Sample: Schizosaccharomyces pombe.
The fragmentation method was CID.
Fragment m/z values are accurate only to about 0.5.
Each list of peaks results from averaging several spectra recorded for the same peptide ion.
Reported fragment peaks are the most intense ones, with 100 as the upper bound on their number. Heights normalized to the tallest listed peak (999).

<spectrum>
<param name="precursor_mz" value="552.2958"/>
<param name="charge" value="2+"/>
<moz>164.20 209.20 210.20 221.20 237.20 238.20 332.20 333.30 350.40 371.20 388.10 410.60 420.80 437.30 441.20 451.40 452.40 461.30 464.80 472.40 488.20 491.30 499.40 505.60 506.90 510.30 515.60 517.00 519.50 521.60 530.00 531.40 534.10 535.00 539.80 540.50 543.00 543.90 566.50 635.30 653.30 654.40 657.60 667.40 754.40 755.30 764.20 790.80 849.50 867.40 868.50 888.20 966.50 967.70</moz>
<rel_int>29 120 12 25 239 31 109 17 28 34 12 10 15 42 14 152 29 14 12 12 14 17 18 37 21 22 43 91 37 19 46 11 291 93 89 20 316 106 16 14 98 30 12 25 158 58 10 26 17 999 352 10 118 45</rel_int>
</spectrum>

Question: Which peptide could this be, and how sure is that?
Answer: HVLSTDYLR (prob. 99%)

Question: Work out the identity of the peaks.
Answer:
mz,ion
867.40,y7
868.50,y7 13C
543.00,p-H2O^2+
237.20,b2
754.40,y6
451.40,y3
209.20,a2
966.50,y8
332.20,b3-H2O
653.30,b6
755.30,y6 13C
437.30,b4
654.40,b6 13C
452.40,y3 13C
350.40,b3
667.40,y5
510.30,a5

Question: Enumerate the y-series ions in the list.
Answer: y3, y5, y6, y7 and y8.

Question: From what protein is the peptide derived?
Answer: SAGA complex/NuA4 acetyltransferase complex subunit Tra1 (tra1, Q9HFE8), residues 331 to 339.

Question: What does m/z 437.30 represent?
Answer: m/z 437.30 is assigned as b4, that is, the first 4 residues (HVLS), charge 1+.